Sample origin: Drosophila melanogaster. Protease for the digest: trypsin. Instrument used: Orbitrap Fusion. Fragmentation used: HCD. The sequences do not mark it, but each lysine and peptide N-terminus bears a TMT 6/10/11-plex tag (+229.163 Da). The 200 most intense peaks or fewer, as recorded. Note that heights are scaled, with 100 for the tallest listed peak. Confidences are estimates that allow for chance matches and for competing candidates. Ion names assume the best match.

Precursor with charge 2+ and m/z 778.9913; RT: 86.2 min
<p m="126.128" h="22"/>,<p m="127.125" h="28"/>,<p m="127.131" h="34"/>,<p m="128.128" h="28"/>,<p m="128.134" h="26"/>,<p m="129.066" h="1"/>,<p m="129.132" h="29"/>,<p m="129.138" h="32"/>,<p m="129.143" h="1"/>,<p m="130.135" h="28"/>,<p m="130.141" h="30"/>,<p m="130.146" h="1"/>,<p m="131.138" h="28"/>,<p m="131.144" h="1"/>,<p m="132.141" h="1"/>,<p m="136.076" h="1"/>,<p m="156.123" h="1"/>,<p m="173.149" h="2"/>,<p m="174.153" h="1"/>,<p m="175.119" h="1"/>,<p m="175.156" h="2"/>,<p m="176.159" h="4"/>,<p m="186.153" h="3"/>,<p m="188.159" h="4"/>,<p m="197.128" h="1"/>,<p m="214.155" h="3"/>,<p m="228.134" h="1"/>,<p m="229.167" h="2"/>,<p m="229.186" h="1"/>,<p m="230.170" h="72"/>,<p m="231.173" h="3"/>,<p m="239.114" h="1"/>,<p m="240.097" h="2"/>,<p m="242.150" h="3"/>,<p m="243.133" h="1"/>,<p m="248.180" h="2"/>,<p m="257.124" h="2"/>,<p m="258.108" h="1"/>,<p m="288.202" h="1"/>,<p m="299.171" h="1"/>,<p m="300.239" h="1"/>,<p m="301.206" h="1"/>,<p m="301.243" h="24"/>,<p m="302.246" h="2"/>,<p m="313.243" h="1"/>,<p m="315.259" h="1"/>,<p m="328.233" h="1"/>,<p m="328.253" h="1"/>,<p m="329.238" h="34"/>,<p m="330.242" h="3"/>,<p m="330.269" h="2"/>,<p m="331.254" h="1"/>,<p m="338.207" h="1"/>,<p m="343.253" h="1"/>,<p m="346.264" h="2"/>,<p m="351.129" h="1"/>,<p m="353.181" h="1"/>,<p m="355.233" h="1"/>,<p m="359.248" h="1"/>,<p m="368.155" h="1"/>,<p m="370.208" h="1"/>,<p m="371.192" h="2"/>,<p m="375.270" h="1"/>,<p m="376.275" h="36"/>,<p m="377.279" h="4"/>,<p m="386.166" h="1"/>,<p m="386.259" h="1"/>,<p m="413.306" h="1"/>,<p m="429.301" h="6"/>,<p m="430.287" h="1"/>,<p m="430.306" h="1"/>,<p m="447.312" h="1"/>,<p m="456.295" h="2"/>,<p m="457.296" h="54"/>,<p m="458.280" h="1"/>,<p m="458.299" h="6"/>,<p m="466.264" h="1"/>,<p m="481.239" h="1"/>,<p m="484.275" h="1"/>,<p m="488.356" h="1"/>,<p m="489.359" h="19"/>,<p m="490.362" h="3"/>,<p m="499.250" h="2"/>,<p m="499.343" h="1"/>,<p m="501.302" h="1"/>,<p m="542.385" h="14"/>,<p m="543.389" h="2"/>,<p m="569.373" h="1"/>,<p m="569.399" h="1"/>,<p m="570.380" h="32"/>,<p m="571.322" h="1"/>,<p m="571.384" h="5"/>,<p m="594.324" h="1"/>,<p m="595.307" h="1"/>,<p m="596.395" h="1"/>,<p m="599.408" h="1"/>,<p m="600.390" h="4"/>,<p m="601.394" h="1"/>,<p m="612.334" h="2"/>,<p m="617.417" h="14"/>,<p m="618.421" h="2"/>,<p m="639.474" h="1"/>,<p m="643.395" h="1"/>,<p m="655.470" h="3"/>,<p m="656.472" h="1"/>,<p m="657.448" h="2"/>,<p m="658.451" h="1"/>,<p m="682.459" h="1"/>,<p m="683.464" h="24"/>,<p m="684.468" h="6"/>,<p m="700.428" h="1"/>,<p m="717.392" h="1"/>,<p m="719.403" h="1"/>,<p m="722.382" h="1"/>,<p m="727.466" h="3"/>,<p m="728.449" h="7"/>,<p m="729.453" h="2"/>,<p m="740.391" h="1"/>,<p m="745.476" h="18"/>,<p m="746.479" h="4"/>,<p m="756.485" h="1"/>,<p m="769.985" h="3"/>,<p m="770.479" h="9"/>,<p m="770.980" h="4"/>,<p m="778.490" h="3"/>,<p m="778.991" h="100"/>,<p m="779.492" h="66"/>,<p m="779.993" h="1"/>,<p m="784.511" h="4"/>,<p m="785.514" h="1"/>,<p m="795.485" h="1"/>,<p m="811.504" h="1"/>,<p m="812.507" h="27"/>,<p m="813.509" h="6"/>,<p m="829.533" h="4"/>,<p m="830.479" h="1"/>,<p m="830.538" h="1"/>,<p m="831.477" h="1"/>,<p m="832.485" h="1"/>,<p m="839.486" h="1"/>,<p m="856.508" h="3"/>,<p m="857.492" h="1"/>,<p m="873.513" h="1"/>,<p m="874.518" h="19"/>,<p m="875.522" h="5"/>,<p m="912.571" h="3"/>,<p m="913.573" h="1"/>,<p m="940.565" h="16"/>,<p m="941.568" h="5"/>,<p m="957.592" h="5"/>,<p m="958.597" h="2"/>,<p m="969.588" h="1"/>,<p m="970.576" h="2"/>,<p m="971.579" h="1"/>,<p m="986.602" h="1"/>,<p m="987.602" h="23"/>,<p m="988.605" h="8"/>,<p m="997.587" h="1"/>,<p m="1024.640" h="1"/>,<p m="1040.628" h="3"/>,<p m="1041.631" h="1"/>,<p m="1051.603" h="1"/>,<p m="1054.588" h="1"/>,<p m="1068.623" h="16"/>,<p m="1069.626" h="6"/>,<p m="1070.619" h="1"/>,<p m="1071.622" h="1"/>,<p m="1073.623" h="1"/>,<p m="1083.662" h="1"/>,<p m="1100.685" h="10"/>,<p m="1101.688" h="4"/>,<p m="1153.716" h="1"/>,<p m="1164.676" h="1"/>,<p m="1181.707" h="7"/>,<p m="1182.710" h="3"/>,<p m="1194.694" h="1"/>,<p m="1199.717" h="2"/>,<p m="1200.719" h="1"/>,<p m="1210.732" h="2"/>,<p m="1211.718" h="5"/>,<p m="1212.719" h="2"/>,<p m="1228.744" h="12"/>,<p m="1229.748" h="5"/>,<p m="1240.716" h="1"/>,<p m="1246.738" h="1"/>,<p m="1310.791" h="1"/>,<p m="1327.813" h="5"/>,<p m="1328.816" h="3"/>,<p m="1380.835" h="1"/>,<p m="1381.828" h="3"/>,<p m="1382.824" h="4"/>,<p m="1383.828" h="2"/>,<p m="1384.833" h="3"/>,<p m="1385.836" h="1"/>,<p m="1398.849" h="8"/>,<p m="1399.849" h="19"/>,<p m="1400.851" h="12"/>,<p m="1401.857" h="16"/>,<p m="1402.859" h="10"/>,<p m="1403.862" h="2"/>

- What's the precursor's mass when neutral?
  1555.968 Da = 2 × (m/z − 1.00728).

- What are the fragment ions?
  376.275,y1 +K
489.359,y2 +L
617.417,y3 +Q
745.476,y4 +Q
874.518,y5 +E
987.602,y6 +L
1100.685,y7 +I
1228.744,y8 +Q
329.238,b1 +V
457.296,b2 +Q
570.380,b3 +I
683.464,b4 +L
812.507,b5 +E
940.565,b6 +Q
1068.623,b7 +Q
1181.707,b8 +L
359.248,y1-NH3
599.408,y3-H2O
600.390,y3-NH3
727.466,y4-H2O
728.449,y4-NH3
856.508,y5-H2O
857.492,y5-NH3
969.588,y6-H2O
970.576,y6-NH3
1083.662,y7-NH3
1210.732,y8-H2O
1211.718,y8-NH3
795.485,b5-NH3
1051.603,b7-NH3
1164.676,b8-NH3
301.243,a1
429.301,a2
542.385,a3
655.470,a4
784.511,a5
912.571,a6
1040.628,a7
1153.716,a8
769.985,precursor-H2O 2+
770.479,precursor-NH3 2+
778.991,precursor 2+
214.155,int(QI-CO)
240.097,int(EQ-H2O)
242.150,int(QI)
243.133,int(LE)
257.124,int(QQ)
258.108,int(EQ)
353.181,int(LEQ-H2O)
355.233,int(QIL)
368.155,int(EQQ-H2O)
370.208,int(QQL)
371.192,int(LEQ)
386.166,int(EQQ)
484.275,int(QILE)
499.250,int(LEQQ)
230.170,tag ion
126.128,reporter
127.125,reporter
127.131,reporter
128.128,reporter
128.134,reporter
129.132,reporter
129.138,reporter
129.143,reporter
130.135,reporter
130.141,reporter
130.146,reporter
131.138,reporter
131.144,reporter
132.141,reporter iso1
231.173,tag ion iso1
302.246,a1 iso1
330.242,b1 iso1
377.279,y1 iso1
430.306,a2 iso1
458.299,b2 iso1
490.362,y2 iso1
543.389,a3 iso1
571.384,b3 iso1
601.394,y3-NH3 iso1
618.421,y3 iso1
656.472,a4 iso1
684.468,b4 iso1
729.453,y4-NH3 iso1
746.479,y4 iso1
770.980,precursor-NH3 2+ iso1
779.492,precursor 2+ iso1
779.993,precursor 2+ iso2
785.514,a5 iso1
813.509,b5 iso1
875.522,y5 iso1
913.573,a6 iso1
941.568,b6 iso1
971.579,y6-NH3 iso1
988.605,y6 iso1
1041.631,a7 iso1
1069.626,b7 iso1
1101.688,y7 iso1
1182.710,b8 iso1
1212.719,y8-NH3 iso1
1229.748,y8 iso1

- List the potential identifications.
  1. VQILEQQLK (almost certain)

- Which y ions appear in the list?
  y1, y2, y3, y4, y5, y6, y7 and y8.

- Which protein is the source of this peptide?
  Protein lava lamp (lva, Q8MSS1), residues 1444 to 1452.